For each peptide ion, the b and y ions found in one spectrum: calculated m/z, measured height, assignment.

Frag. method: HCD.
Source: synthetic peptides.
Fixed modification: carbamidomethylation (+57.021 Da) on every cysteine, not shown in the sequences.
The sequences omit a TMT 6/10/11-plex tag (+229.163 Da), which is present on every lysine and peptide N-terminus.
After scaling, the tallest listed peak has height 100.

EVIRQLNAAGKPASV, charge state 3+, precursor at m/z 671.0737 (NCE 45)
* 118.086(5) [y1]
* 205.118(33) [y2]
* 276.155(8) [y3]
* 359.213(75) [b1]
* 364.237(29) [b4^2]
* 373.208(37) [y4]
* 428.266(8) [b5^2]
* 458.281(100) [b2]
* 484.808(6) [b6^2]
* 541.830(24) [b7^2]
* 571.365(66) [b3]
* 577.348(9) [b8^2]
* 612.867(8) [b9^2]
* 641.377(13) [b10^2]
* 727.466(30) [b4]
* 730.466(8) [y5]
* 777.470(4) [y13^2]
* 787.488(14) [y6]
* 827.004(8) [y14^2]
* 855.525(7) [b5]
* 858.525(12) [y7]
* 868.533(3) [b12^2]
* 929.562(14) [y8]
* 968.609(3) [b6]
* 1043.605(5) [y9]
* 1082.652(6) [b7]
* 1153.689(5) [b8]
* 1224.726(5) [b9]
* 1281.748(17) [b10]

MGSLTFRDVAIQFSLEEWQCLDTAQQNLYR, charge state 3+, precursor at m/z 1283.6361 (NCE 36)
* 175.119(12) [y1]
* 338.182(9) [y2]
* 361.211(7) [b1]
* 418.232(5) [b2]
* 451.266(6) [y3]
* 565.309(13) [y4]
* 569.300(26) [b8^2]
* 618.348(8) [b4]
* 654.353(24) [b10^2]
* 693.368(14) [y5]
* 710.895(24) [b11^2]
* 719.396(15) [b5]
* 774.924(63) [b12^2]
* 821.426(22) [y6]
* 848.458(30) [b13^2]
* 866.464(8) [b6]
* 891.974(61) [b14^2]
* 892.464(47) [y7]
* 948.516(27) [b15^2]
* 993.511(100) [y8]
* 1013.037(89) [b16^2]
* 1077.559(89) [b17^2]
* 1108.538(46) [y9]
* 1137.592(14) [b8]
* 1170.598(19) [b18^2]
* 1221.622(32) [y10]
* 1234.628(26) [b19^2]
* 1236.661(9) [b9]
* 1307.698(13) [b10]
* 1314.643(6) [b20^2]
* 1381.653(64) [y11]
* 1420.782(16) [b11]
* 1428.698(22) [b22^2]
* 1509.711(36) [y12]
* 1548.841(11) [b12]
* 1695.791(22) [y13]
* 1824.833(13) [y14]

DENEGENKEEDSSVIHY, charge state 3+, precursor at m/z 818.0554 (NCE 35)
* 182.081(1) [y1]
* 319.140(100) [y2]
* 345.197(26) [b1]
* 432.224(9) [y3]
* 474.240(12) [b2]
* 588.283(9) [b3]
* 687.849(15) [b8^2]
* 705.357(3) [y6]
* 717.325(12) [b4]
* 752.370(18) [b9^2]
* 774.347(6) [b5]
* 816.891(17) [b10^2]
* 874.405(69) [b11^2]
* 903.389(11) [b6]
* 917.921(24) [b12^2]
* 961.437(80) [b13^2]
* 1010.971(54) [b14^2]
* 1017.432(3) [b7]
* 1067.513(28) [b15^2]

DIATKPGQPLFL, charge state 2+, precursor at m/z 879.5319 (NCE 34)
* 279.170(14) [y2]
* 345.197(32) [b1]
* 392.254(1) [y3]
* 458.281(14) [b2]
* 489.307(14) [y4]
* 529.318(13) [b3]
* 542.842(1) [b6^2]
* 571.353(13) [b7^2]
* 630.366(9) [b4]
* 635.382(100) [b8^2]
* 683.908(12) [b9^2]
* 740.450(43) [b10^2]
* 771.440(8) [y7]
* 813.985(15) [b11^2]
* 987.624(12) [b5]
* 1128.698(2) [y8]
* 1141.698(2) [b7]
* 1229.745(2) [y9]
* 1269.757(6) [b8]
* 1300.783(2) [y10]
* 1413.867(1) [y11]

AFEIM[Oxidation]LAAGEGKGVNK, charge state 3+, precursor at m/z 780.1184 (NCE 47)
* 301.207(78) [b1]
* 376.276(22) [y1]
* 448.276(47) [b2]
* 490.319(23) [y2]
* 502.337(2) [y5^2]
* 530.848(6) [y6^2]
* 577.318(100) [b3]
* 589.387(5) [y3]
* 595.369(1) [y7^2]
* 623.880(3) [y8^2]
* 646.409(19) [y4]
* 659.398(5) [y9^2]
* 690.402(34) [b4]
* 694.917(3) [y10^2]
* 751.459(2) [y11^2]
* 837.438(4) [b5]
* 1060.688(3) [y6]
* 1246.752(3) [y8]
* 1317.789(2) [y9]

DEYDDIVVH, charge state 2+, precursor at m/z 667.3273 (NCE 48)
* 156.077(72) [y1]
* 255.145(6) [y2]
* 345.197(20) [b1]
* 474.240(26) [b2]
* 637.303(10) [b3]
* 752.330(33) [b4]
* 867.357(100) [b5]
* 980.441(3) [b6]

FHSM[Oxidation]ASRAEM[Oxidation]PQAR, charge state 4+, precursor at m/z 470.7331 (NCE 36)
* 175.119(38) [y1]
* 236.137(15) [y4^2]
* 246.156(14) [y2]
* 257.652(76) [b2^2]
* 301.168(34) [b3^2]
* 354.850(2) [b7^3]
* 374.215(16) [y3]
* 374.686(7) [b4^2]
* 377.239(100) [b1]
* 378.529(2) [b8^3]
* 410.205(4) [b5^2]
* 421.543(14) [b9^3]
* 453.721(3) [b6^2]
* 470.555(10) [b10^3]
* 471.267(93) [y4]
* 502.906(2) [b11^3]
* 514.298(58) [b2]
* 531.261(11) [y9^2]
* 531.771(7) [b7^2]
* 566.780(33) [y10^2]
* 567.290(20) [b8^2]
* 601.330(6) [b3]
* 618.303(7) [y5]
* 631.811(16) [b9^2]
* 640.298(6) [y11^2]
* 683.814(3) [y12^2]
* 705.329(7) [b10^2]
* 747.345(3) [y6]
* 818.383(3) [y7]
* 906.434(2) [b6]

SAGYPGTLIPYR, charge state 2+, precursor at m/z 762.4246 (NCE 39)
* 175.119(59) [y1]
* 317.202(51) [b1]
* 338.182(3) [y2]
* 388.239(27) [b2]
* 435.235(60) [y3]
* 445.261(58) [b3]
* 548.319(11) [y4]
* 608.324(100) [b4]
* 661.403(7) [y5]
* 863.446(44) [b7]
* 916.525(65) [y8]
* 976.530(38) [b8]
* 1079.588(7) [y9]
* 1089.614(17) [b9]
* 1136.610(19) [y10]
* 1207.647(22) [y11]

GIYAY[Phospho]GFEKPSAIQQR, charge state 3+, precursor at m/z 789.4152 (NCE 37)
* 175.119(47) [y1]
* 287.192(36) [b1]
* 303.178(12) [y2]
* 400.225(3) [y7^2]
* 400.276(54) [b2]
* 431.236(17) [y3]
* 544.320(9) [y4]
* 563.339(32) [b3]
* 578.854(52) [y8^2]
* 615.357(9) [y5]
* 634.376(33) [b4]
* 643.375(13) [y9^2]
* 702.389(7) [y6]
* 716.909(4) [y10^2]
* 745.420(15) [y11^2]
* 784.402(65) [b9^2]
* 799.442(100) [y7]
* 832.928(2) [b10^2]
* 866.935(5) [y12^2]
* 876.444(4) [b11^2]
* 877.406(12) [b5]
* 902.453(10) [y13^2]
* 911.963(11) [b12^2]
* 934.427(13) [b6]
* 968.505(11) [b13^2]
* 983.985(14) [y14^2]
* 1032.534(6) [b14^2]
* 1040.527(4) [y15^2]
* 1081.496(8) [b7]
* 1096.563(16) [b15^2]
* 1156.700(6) [y8]
* 1210.538(13) [b8]
* 1489.832(4) [y11]

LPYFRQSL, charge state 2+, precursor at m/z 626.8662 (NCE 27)
* 132.102(2) [y1]
* 219.134(6) [y2]
* 343.254(100) [b1]
* 347.193(3) [y3]
* 453.774(16) [b5^2]
* 455.743(3) [y7^2]
* 503.294(1) [y4]
* 517.803(4) [b6^2]
* 561.319(7) [b7^2]
* 603.370(8) [b3]
* 650.362(1) [y5]
* 750.439(5) [b4]
* 813.425(2) [y6]
* 910.478(61) [y7]

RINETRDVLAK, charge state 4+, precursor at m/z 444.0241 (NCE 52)
* 193.639(26) [b1^2]
* 307.203(16) [b3^2]
* 333.868(11) [b6^3]
* 371.724(21) [b4^2]
* 372.210(32) [b7^3]
* 376.276(81) [y1]
* 386.271(19) [b1]
* 405.233(3) [b8^3]
* 422.248(17) [b5^2]
* 447.313(100) [y2]
* 499.355(8) [b2]
* 500.298(8) [b6^2]
* 557.812(14) [b7^2]
* 560.397(14) [y3]
* 607.346(3) [b8^2]
* 613.398(4) [b3]
* 659.465(2) [y4]
* 742.441(9) [b4]
* 843.489(10) [b5]

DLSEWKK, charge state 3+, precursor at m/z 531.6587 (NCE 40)
* 345.197(100) [b1]
* 367.270(9) [y2^2]
* 376.276(67) [y1]
* 458.281(27) [b2]
* 460.310(40) [y3^2]
* 524.831(12) [y4^2]
* 545.313(26) [b3]
* 568.347(28) [y5^2]
* 609.350(17) [b6^2]
* 624.889(58) [y6^2]
* 674.356(55) [b4]
* 733.534(7) [y2]
* 860.435(20) [b5]
* 919.613(5) [y3]
* 1048.656(3) [y4]
* 1135.688(4) [y5]